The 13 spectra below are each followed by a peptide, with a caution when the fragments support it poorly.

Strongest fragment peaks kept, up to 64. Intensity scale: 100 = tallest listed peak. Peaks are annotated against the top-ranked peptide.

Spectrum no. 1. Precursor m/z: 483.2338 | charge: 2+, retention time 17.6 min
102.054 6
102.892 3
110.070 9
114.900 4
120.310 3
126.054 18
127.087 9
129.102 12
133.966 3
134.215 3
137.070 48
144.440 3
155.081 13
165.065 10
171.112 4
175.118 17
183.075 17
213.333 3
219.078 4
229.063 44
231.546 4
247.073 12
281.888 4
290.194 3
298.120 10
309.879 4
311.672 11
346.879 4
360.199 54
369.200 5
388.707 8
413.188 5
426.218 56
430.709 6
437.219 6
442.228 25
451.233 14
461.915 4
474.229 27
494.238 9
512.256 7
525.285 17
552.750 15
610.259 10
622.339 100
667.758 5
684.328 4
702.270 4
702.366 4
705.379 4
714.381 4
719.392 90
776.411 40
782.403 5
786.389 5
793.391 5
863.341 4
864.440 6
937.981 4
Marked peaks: y1+ = 175.12; y3+ = 369.20; y4+ = 426.22; y5+ = 525.29; y6+ = 622.34; y6++ = 311.67; y7+ = 719.39; y7++ = 360.20; y8+ = 776.41; y8++ = 388.71; b2+ = 247.07; y7-NH3+ = 702.37; b2-CH4SO+ = 183.08; b2-H2O+ = 229.06; a2+ = 219.08; prec-CH4SO++ = 451.23; prec-H2O++ = 474.23; int GP-CO = 127.09; int GP = 155.08; imm. H = 110.07
Peptide: (+42.01)-M(+15.99)GPPVGGHR (0.99)
Modifications: acetylation on the N-terminus and oxidation on M1; Chemical formula: C40H64N14O12S

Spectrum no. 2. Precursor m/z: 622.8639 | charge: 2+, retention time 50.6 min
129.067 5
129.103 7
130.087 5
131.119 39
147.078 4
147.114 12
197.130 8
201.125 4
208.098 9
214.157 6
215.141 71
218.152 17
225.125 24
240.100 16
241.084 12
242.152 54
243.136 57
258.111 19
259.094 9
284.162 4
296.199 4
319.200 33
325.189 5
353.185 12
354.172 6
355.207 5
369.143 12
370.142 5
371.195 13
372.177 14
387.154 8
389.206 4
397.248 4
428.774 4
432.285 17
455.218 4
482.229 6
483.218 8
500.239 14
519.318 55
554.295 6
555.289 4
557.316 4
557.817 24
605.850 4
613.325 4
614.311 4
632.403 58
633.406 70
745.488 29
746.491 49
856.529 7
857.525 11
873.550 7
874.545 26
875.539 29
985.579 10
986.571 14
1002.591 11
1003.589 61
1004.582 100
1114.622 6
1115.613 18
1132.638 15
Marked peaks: y1+ = 147.11; y2+ = 218.15; y3+ = 319.20; y4+ = 432.29; y5+ = 519.32; y6+ = 632.40; y7+ = 745.49; b2+ = 242.15; b3+ = 371.20; b4+ = 500.24; b5+ = 613.33; y1-H2O+ = 129.10; y1-NH3+ = 130.09; y2-NH3+ = 201.13; y8-H2O+ = 856.53; y10-H2O++ = 557.32; b2-NH3+ = 225.13; b3-H2O+ = 353.19; b3-NH3+ = 354.17; b4-H2O+ = 482.23; b4-NH3+ = 483.22; a2+ = 214.16; int QEQ(+0.98)-H2O = 369.14; int EQ(+0.98)I = 372.18; int QEQ(+0.98) = 387.15
Peptide: LQEQ(+0.98)ILSLTAK (0.99)
Modifications: deamidation on Q4; Chemical formula: C55H97N13O19

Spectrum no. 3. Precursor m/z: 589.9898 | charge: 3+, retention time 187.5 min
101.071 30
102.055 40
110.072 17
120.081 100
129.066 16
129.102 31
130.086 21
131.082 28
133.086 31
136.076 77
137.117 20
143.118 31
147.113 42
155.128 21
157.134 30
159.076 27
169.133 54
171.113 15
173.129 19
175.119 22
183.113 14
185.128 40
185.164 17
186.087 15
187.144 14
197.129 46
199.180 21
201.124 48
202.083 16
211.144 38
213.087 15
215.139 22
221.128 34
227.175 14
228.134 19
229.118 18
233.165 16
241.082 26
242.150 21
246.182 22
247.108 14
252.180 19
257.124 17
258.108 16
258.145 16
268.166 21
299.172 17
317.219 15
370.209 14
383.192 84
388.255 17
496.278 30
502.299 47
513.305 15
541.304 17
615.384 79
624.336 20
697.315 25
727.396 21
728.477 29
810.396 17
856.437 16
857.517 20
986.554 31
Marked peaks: y1+ = 147.11; y2+ = 246.18; y3+ = 317.22; y4+ = 388.26; y5+ = 502.30; y6+ = 615.38; y8+ = 857.52; y9+ = 986.55; b2+ = 159.08; y1-H2O+ = 129.10; y1-NH3+ = 130.09; a2+ = 131.08; a3+ = 228.13; int AAV = 242.15; int NAA = 257.12; int PVA = 268.17; int LNA = 299.17; int LNAA = 370.21; int PVAD = 383.19; int PVADI = 496.28; int PVADIQ = 624.34; imm. Q = 101.07; imm. E = 102.06
Peptide: ASPVADIQEEILNAAVK (0.99)
Modifications: none; Chemical formula: C77H130N20O27

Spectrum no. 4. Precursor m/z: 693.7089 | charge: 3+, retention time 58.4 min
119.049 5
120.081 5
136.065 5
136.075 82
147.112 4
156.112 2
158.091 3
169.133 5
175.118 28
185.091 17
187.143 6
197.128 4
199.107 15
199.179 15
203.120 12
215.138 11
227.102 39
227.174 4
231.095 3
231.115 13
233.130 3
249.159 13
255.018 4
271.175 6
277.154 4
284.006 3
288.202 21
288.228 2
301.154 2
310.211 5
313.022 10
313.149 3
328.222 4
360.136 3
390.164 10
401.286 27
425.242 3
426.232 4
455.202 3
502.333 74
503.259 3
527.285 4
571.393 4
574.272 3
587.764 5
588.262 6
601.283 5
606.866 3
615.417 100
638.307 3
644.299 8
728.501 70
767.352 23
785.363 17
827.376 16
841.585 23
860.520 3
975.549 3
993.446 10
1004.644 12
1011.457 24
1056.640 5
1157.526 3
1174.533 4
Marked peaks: y1+ = 175.12; y2+ = 288.20; y3+ = 401.29; y4+ = 502.33; y5+ = 615.42; y6+ = 728.50; y7+ = 841.59; y8+ = 1004.64; y1-NH3+ = 158.09; y2-NH3+ = 271.18; y10-H2O++ = 606.87; b2-CH4SO+ = 185.09; b3-CH4SO+ = 313.15; b4-CH4SO+ = 426.23; b5-CH4SO+ = 527.29; b7-CH4SO+ = 785.36; b9-CH4SO+ = 1011.46; int IT-CO = 187.14; int IT-H2O = 197.13; int EP-CO = 199.11; int LI-CO = 199.18; int IT = 215.14; int EP = 227.10; int LI = 227.17; int TE = 231.10; int YL-CO = 249.16; int YL = 277.15; int ILT-H2O = 310.21; int ILT = 328.22; int TEE = 360.14; int PEY = 390.16; imm. Y = 136.08
Peptide: TM(+15.99)QITEEPEYLILTLLR (0.90)
Modifications: oxidation on M2; Chemical formula: C93H155N21O30S

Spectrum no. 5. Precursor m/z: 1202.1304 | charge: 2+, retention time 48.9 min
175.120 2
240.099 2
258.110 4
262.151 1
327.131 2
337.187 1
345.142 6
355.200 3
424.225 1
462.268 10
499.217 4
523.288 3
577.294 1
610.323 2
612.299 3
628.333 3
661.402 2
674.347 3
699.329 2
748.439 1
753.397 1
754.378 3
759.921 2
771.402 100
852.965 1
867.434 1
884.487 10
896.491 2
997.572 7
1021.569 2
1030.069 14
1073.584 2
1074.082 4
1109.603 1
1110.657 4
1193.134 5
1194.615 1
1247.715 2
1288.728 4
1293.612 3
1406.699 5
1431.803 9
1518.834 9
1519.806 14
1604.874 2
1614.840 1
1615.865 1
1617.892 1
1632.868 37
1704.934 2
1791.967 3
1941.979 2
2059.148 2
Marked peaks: y1+ = 175.12; y2+ = 262.15; y4+ = 462.27; y5+ = 577.29; y6+ = 674.35; y7+ = 771.40; y8+ = 884.49; y9+ = 997.57; y10+ = 1110.66; y11+ = 1247.72; y13+ = 1431.80; y14+ = 1518.83; y14++ = 759.92; y15+ = 1617.89; y16+ = 1704.93; y16++ = 852.97; y17+ = 1791.97; y17++ = 896.49; y20++ = 1030.07; y21++ = 1073.58; b3+ = 258.11; b4+ = 345.14; b6+ = 499.22; b7+ = 612.30; b8+ = 699.33; b14+ = 1293.61; b15+ = 1406.70; b17+ = 1632.87; y7-H2O+ = 753.40; y7-NH3+ = 754.38; b3-H2O+ = 240.10; b4-H2O+ = 327.13; b17-H2O+ = 1614.84; a17+ = 1604.87; prec-H2O++ = 1193.13; int SPGL = 355.20; int PSHLLL = 661.40; y21++ isotope = 1074.08
Peptide: (+42.01)-GSASPGLSSVSPSHLLLPPDTVSR (0.99)
Modifications: acetylation on the N-terminus; Chemical formula: C104H171N29O36

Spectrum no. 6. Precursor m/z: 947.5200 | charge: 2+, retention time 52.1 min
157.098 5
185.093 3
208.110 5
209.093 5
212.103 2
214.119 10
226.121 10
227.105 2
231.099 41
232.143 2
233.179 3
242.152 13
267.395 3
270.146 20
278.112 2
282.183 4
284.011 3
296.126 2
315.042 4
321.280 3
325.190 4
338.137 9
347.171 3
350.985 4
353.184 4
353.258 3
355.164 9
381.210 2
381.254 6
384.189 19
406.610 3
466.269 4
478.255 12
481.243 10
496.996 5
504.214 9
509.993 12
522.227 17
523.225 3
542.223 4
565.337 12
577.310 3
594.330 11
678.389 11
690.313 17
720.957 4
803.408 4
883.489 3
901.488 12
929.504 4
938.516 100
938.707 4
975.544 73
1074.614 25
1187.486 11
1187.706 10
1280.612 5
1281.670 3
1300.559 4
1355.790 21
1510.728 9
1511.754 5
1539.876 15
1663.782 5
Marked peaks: y4+ = 478.26; y9+ = 975.54; y10+ = 1074.61; y11+ = 1187.71; y13+ = 1355.79; y15+ = 1539.88; y17++ = 883.49; b2+ = 226.12; b3+ = 355.16; b2-H2O+ = 208.11; b2-NH3+ = 209.09; b3-NH3+ = 338.14; b5-NH3+ = 522.23; b7-NH3+ = 690.31; b9-H2O+ = 901.49; prec-H2O++ = 938.52; int PS-CO = 157.10; int PS = 185.09; int PE = 227.11; int TE = 231.10; int PAL = 282.18; int PSPA = 353.18; int PALV = 381.25; int PSPAL = 466.27; int PSPALV = 565.34
Peptide: QPEPSPALVPSLTVTTEK (0.99)
Modifications: none; Chemical formula: C84H140N20O29

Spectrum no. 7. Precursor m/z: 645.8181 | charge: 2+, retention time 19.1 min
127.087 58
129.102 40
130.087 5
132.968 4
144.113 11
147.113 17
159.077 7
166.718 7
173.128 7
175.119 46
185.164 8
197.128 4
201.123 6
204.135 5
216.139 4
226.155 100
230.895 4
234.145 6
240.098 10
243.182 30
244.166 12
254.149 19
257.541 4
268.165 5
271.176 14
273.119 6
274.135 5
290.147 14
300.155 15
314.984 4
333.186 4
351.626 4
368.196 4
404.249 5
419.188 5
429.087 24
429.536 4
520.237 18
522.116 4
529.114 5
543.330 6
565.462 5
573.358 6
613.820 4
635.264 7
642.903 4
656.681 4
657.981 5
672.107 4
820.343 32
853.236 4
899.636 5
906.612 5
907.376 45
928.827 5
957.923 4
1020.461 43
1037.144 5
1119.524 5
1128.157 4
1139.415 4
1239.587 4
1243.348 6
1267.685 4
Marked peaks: y1+ = 175.12; y2+ = 290.15; y3+ = 419.19; y4+ = 520.24; y5+ = 635.26; y7+ = 820.34; y8+ = 907.38; y9+ = 1020.46; y10+ = 1119.52; b2+ = 271.18; y2-NH3+ = 273.12; b2-NH3+ = 254.15; a1+ = 144.11; a2+ = 243.18
Peptide: (+43.01)-KVLSGQDTEDR (0.99)
Modifications: carbamylation on the N-terminus; Chemical formula: C51H87N17O22

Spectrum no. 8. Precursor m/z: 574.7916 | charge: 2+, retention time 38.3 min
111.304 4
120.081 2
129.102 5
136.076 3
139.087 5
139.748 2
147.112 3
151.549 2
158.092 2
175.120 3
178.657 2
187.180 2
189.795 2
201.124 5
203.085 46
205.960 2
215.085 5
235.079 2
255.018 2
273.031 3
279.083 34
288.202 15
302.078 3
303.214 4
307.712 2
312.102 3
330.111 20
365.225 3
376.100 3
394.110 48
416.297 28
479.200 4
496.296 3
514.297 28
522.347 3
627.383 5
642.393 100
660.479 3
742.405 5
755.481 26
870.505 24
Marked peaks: y1+ = 147.11; y2+ = 303.21; y3+ = 416.30; y5+ = 642.39; y6+ = 755.48; y7+ = 870.51; b2+ = 279.08; b3+ = 394.11; y1-H2O+ = 129.10; b2-CH4SO+ = 215.09; b3-CH4SO+ = 330.11; b3-H2O+ = 376.10
Peptide: M(+15.99)MDIPEIRK (0.75); or MM(+15.99)DIPEIRK (0.20)

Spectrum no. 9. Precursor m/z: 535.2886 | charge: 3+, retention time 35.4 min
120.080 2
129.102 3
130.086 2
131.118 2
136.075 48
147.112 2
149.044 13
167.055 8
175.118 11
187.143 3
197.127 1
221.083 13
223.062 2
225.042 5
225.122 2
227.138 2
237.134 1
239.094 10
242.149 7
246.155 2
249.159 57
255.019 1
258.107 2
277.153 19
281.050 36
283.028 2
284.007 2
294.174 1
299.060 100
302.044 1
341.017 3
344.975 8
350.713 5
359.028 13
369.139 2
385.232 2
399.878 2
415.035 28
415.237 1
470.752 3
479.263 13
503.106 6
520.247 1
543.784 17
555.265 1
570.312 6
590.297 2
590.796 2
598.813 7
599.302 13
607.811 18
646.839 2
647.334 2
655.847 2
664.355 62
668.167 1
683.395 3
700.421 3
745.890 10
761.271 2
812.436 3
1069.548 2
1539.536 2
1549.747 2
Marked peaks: y1+ = 175.12; y2+ = 246.16; y5++ = 294.17; y6+ = 700.42; y6++ = 350.71; y7++ = 415.24; y8++ = 479.26; y9++ = 543.78; y10++ = 607.81; y11++ = 664.36; y12++ = 745.89; b2+ = 277.15; b5+ = 647.33; y3-NH3+ = 385.23; y5-NH3+ = 570.31; y6-NH3+ = 683.40; y7-NH3+ = 812.44; y8-NH3++ = 470.75; y10-H2O++ = 598.81; y10-NH3++ = 599.30; y11-NH3++ = 655.85; a2+ = 249.16; int LQ = 242.15; int QE = 258.11; imm. Y = 136.08
Peptide: LYLQEQELNARAR (0.99)
Modifications: none; Chemical formula: C69H114N22O22

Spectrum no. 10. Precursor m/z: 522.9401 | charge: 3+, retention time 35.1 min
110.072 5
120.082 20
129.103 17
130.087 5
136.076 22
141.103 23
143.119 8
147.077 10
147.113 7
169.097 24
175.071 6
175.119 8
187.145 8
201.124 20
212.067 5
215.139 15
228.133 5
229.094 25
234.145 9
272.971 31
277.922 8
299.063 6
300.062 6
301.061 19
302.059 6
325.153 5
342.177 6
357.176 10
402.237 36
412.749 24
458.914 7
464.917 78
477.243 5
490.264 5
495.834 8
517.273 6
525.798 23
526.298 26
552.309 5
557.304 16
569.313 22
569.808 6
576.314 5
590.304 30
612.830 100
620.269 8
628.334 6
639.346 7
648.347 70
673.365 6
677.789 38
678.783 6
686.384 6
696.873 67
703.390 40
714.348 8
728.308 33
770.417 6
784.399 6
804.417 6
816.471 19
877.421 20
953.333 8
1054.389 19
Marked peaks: y1+ = 175.12; y6++ = 412.75; y8++ = 525.80; y9++ = 569.31; y10++ = 612.83; y11++ = 648.35; y12++ = 696.87; y12+++ = 464.92; b2+ = 175.07; y11-H2O++ = 639.35; b4-H2O+ = 325.15; a2+ = 147.08; y8++ isotope = 526.30
Peptide: SSPASSPELPWRPR (0.99)
Modifications: none; Chemical formula: C69H107N21O21

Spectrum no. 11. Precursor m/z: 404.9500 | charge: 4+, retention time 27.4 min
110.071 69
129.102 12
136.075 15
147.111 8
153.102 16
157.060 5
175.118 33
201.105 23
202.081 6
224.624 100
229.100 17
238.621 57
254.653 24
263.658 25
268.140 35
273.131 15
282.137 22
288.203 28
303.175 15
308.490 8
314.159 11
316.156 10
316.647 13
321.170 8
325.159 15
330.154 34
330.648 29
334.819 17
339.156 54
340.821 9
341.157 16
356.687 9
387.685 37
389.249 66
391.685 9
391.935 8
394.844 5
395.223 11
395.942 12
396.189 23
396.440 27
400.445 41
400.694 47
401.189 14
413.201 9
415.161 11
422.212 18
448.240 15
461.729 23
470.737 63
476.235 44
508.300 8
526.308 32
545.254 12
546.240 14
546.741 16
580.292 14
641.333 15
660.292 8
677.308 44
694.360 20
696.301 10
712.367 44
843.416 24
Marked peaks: y1+ = 175.12; y2+ = 288.20; y3+ = 389.25; y4+ = 526.31; y4++ = 263.66; y5+ = 641.33; y5++ = 321.17; y6+ = 712.37; y6++ = 356.69; y7+ = 843.42; y7++ = 422.21; y8++ = 470.74; y8+++ = 314.16; b2+ = 268.14; b4+ = 476.24; b4++ = 238.62; b5++ = 282.14; b6+ = 677.31; b6++ = 339.16; b7++ = 387.69; b10++ = 546.24; y4-H2O+ = 508.30; y4-H2O++ = 254.65; y6-H2O+ = 694.36; y7-H2O++ = 413.20; y8-H2O++ = 461.73; b5-H2O+ = 545.25; b5-H2O++ = 273.13; b6-H2O++ = 330.15; b6-NH3++ = 330.65; a4+ = 448.24; prec-H2O++++ = 400.45; prec-NH3++++ = 400.69; int PM-CO = 201.11; int SN = 202.08; int PM = 229.10; int PMAD = 415.16; imm. H = 110.07; b10++ isotope = 546.74
Peptide: (-17.03)-QRAHSNPMADHTLR (0.90)
Modifications: cyclisation to pyroglutamate on the N-terminus; Chemical formula: C66H105N25O21S

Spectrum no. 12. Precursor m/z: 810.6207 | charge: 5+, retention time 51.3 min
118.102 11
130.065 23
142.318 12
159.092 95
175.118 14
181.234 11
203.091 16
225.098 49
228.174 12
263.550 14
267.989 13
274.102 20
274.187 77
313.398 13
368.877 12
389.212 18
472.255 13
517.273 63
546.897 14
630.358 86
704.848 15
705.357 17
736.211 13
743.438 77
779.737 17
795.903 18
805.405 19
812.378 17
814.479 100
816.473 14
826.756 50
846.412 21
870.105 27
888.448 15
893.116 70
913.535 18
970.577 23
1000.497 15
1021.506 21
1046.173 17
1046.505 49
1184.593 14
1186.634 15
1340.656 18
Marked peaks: y1+ = 175.12; y2+ = 274.19; y3+ = 389.21; y4+ = 517.27; y5+ = 630.36; y6+ = 743.44; y7+ = 814.48; y8+ = 913.54; y9+ = 970.58; y11+ = 1186.63; b2+ = 225.10; b12++ = 704.85; b24+++ = 893.12; b28+++ = 1046.17; b14-H2O++ = 795.90; b16-NH3++ = 888.45; int SEG = 274.10; imm. W = 159.09; b28+++ isotope = 1046.51
Peptide: SHILEQHPHTLDLSPSEKSNILEAWSEGVALLQDVR (0.90)
Modifications: none; Chemical formula: C178H282N50O58

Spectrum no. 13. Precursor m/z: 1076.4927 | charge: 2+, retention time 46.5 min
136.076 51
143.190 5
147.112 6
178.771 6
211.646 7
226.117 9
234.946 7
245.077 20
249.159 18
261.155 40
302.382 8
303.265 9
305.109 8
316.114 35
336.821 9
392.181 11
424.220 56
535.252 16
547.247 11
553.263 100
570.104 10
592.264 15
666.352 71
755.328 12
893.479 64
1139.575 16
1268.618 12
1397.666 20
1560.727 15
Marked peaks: y1+ = 147.11; y2+ = 261.16; y3+ = 424.22; y4+ = 553.26; y5+ = 666.35; y7+ = 893.48; y9+ = 1139.58; y10+ = 1268.62; y11+ = 1397.67; y12+ = 1560.73; b3+ = 392.18; b5+ = 592.26; b6+ = 755.33; y4-H2O+ = 535.25; a2+ = 249.16; int DE = 245.08; int DEA = 316.11; imm. Y = 136.08
Peptide: YLDEAYEEM(+15.99)VNIIEYNK (0.99)
Modifications: oxidation on M9; Chemical formula: C96H142N20O34S

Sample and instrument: The origin of the sample is Homo sapiens. The digesting enzyme was trypsin. Fragmentation technique: HCD.